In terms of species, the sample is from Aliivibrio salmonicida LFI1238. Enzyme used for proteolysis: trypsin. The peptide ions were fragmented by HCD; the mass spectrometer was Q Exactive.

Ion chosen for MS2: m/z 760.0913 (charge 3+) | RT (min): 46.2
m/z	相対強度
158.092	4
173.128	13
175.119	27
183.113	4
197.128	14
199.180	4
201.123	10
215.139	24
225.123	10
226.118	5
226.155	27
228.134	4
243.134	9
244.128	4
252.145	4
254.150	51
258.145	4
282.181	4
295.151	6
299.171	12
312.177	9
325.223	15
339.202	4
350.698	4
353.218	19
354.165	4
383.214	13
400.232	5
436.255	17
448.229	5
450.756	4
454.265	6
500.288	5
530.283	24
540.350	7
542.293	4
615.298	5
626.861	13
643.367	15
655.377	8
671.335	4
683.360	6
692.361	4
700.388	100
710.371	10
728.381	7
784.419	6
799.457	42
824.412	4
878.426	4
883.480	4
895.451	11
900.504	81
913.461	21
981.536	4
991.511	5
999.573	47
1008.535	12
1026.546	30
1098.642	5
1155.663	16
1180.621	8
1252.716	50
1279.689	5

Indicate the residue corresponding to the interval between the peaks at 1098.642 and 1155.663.
Observed difference: 57.021. Matching residue: glycine (G). Residue mass: 57.021.

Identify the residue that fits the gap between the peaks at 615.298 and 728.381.
The gap comes to 113.083. The residue that fits is leucine or isoleucine (L/I), residue mass 113.084.

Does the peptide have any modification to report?
No, none to report.

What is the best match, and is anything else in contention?
ELEDKINALPGVVTVGLFAHR
ID confidence: confident
Other candidates: none in contention

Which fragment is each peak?
175.12 -> y1, 312.18 -> y2, 383.21 -> y3, 530.28 -> y4, 643.37 -> y5, 700.39 -> y6, 350.70 -> y6^2, 799.46 -> y7, 400.23 -> y7^2, 900.50 -> y8, 450.76 -> y8^2, 999.57 -> y9, 500.29 -> y9^2, 1098.64 -> y10, 1155.66 -> y11, 1252.72 -> y12, 626.86 -> y12^2, 243.13 -> b2, 615.30 -> b5, 728.38 -> b6, 913.46 -> b8, 1026.55 -> b9, 1180.62 -> b11, 1279.69 -> b12, 158.09 -> y1-NH3, 295.15 -> y2-NH3, 683.36 -> y6-NH3, 883.48 -> y8-NH3, 225.12 -> b2-H2O, 354.17 -> b3-H2O, 710.37 -> b6-H2O, 824.41 -> b7-H2O, 895.45 -> b8-H2O, 448.23 -> b8-H2O^2, 1008.54 -> b9-H2O, 215.14 -> a2, 173.13 -> int. VT-CO, 183.11 -> int. VT-H2O, 201.12 -> int. VT, 228.13 -> int. IN, 244.13 -> int. DK, 254.15 -> int. PGV, 258.15 -> int. TVG, 282.18 -> int. ALP, 299.17 -> int. INA, 339.20 -> int. ALPG, 353.22 -> int. PGVV, 454.27 -> int. PGVVT